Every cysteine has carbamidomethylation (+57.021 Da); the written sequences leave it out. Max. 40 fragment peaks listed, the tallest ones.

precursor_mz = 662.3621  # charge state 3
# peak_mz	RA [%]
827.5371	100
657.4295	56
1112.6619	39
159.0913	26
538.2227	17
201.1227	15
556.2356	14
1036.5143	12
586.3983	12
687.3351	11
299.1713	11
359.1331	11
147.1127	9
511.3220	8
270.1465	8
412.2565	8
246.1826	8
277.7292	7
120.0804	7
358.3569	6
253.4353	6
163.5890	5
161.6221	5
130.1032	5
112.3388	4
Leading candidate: DGNSSIIWGDLGIANILVK
Conf.: fairly high, 90%
Mods: none; Elemental formula: C89H145N23O28; Precursor error: +0.8 ppm; Intensity explained: 78%; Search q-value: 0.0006; Precursor neutral mass: 1984.064 Da; Residues the ladder does not order: D1-I7, G9-L11, G12-I13, N15-L17
Peak annotations:
y1+: 147.11
immonium W: 159.09
int(SI): 201.12
y2+: 246.18
int(IAN): 299.17
int(WGD): 359.13
int(IANI): 412.26
b6-H2O+: 556.24
y5+: 586.40
y6+: 657.43
b7+: 687.34
y8+: 827.54
y11+: 1112.66

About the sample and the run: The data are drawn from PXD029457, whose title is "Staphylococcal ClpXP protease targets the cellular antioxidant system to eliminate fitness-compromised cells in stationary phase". The sample under study is from Staphylococcus aureus. The digestion used trypsin. These spectra were measured on Orbitrap Fusion Lumos.